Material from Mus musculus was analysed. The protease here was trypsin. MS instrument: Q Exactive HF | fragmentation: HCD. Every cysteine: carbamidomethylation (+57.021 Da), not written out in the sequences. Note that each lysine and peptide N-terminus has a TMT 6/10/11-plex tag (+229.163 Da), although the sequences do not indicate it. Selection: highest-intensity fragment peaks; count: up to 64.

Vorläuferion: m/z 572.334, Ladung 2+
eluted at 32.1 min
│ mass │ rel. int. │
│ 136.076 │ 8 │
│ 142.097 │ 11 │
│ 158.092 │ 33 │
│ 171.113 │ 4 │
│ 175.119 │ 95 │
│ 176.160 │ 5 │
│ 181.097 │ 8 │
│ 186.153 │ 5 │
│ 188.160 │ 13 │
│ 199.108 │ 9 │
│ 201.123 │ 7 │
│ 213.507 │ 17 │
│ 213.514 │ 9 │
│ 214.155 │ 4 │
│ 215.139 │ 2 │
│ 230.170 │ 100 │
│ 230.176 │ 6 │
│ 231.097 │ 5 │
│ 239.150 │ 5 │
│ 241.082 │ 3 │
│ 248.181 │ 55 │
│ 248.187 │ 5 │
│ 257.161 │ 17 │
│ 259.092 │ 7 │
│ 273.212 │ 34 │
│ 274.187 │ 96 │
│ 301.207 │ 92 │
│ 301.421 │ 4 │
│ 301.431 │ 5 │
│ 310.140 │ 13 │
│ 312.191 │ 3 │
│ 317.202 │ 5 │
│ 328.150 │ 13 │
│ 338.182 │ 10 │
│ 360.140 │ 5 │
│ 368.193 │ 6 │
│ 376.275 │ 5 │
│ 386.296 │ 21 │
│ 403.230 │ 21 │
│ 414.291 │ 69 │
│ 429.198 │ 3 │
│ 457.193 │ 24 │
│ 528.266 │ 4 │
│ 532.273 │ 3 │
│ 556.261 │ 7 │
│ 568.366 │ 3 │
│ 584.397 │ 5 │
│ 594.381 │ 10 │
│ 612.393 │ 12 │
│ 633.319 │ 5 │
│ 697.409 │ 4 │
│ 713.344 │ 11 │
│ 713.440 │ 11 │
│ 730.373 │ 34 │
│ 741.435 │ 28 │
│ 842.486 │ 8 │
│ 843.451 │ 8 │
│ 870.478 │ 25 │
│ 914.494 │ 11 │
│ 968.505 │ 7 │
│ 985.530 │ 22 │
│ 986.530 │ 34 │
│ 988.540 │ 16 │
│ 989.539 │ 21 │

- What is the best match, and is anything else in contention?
  ALPTEEVR - 0.99

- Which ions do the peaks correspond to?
  158.092 = y(1)-NH3, 171.113 = internal-PT-CO, 175.119 = y(1), 181.097 = internal-PT-H2O, 199.108 = internal-PT, 230.170 = tag ion, 231.097 = internal-TE, 241.082 = internal-EE-H2O, 257.161 = y(2)-NH3, 259.092 = internal-EE, 273.212 = a(1), 274.187 = y(2), 301.207 = b(1), 310.140 = internal-PTE-H2O, 312.191 = internal-LPT, 328.150 = internal-PTE, 360.140 = internal-TEE, 386.296 = a(2), 403.230 = y(3), 414.291 = b(2), 457.193 = internal-PTEE, 532.273 = y(4), 556.261 = internal-PTEEV, 584.397 = a(4), 594.381 = b(4)-H2O, 612.393 = b(4), 633.319 = y(5), 713.344 = y(6)-NH3, 713.440 = a(5), 730.373 = y(6), 741.435 = b(5), 842.486 = a(6), 843.451 = y(7), 870.478 = b(6)

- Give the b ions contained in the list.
  b1, b2, b4, b5 and b6.

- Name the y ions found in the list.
  y1, y2, y3, y4, y5, y6 and y7.

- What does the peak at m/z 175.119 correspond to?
  The ion observed at m/z 175.119 is y(1). It represents the last residue (R), charge 1+.